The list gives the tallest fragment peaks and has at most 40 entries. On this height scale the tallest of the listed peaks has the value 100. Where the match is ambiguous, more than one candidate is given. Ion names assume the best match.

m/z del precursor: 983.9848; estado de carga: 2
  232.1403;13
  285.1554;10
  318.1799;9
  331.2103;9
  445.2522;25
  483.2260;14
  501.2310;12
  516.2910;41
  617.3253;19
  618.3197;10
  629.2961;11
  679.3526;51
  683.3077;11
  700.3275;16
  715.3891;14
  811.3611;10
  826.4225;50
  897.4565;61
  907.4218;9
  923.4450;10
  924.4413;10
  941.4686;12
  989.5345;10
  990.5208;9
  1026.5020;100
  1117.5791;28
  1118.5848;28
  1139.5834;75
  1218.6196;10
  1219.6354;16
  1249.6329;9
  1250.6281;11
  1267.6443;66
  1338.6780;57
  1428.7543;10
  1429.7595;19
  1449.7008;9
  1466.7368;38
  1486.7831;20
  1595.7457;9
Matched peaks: {"232.1403": "y2+", "331.2103": "y3+", "445.2522": "y4+", "516.2910": "y5+", "679.3526": "y6+", "826.4225": "y7+", "897.4565": "y8+", "1026.5020": "y9+", "1139.5834": "y10+", "1267.6443": "y11+", "1338.6780": "y12+", "1466.7368": "y13+", "285.1554": "b3+", "501.2310": "b5+", "629.2961": "b6+", "700.3275": "b7+", "941.4686": "b9+", "1249.6329": "y11-H2O+", "1250.6281": "y11-NH3+", "1449.7008": "y13-NH3+", "811.3611": "b8-NH3+", "924.4413": "b9-NH3+"}
Candidate peptides:
* GLNSEQAQIEAFYANVRG (prob. 0.99)
Theoretical neutral mass: 1965.9545 Da
Error: +0.3 ppm
Explained intensity: 73%
Cleavages seen: 13 of 17
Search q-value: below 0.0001
Order not shown by the fragments: G1-N3, S4-E5, R17-G18

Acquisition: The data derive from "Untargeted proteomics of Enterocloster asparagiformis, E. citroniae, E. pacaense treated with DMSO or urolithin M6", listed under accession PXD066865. The sample: material: cell lysate; treatment: vehicle (DMSO); time: 4 h. Proteins were digested with trypsin. MS used: Orbitrap Fusion.